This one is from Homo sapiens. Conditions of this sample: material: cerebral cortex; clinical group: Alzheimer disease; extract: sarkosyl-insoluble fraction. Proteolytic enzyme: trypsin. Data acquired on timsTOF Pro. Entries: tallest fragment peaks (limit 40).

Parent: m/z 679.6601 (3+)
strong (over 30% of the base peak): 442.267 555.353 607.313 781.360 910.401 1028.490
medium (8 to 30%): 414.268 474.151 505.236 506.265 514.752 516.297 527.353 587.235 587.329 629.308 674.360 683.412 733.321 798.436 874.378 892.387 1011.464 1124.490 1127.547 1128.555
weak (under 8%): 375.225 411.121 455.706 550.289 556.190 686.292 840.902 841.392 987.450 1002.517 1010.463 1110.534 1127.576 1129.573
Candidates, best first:
#1 KDVVIQDDDVEC(+71.04)TMVEK (prob. 0.99)
PTMs: propionamide on C12; Chemical formula: C84H141N21O33S2; Mass error: +7.0 ppm; Explained intensity: 76%; Measured neutral mass: 2035.958 Da; Stretches of unproven order: K1-V4, V15-K17
Marked peaks: 375.225 y3, 506.265 y4, 607.313 y5, 781.360 y6, 910.401 y7, 455.706 y7²⁺, 505.236 y8²⁺, 1124.490 y9, 442.267 b4, 555.353 b5, 683.412 b6, 798.436 b7, 1028.490 b9, 514.752 b9²⁺, 1127.547 b10, 892.387 y7-H2O, 1011.464 b9-NH3, 1110.534 b10-NH3, 527.353 a5, 474.151 internal QDDD, 1128.555 b10 iso1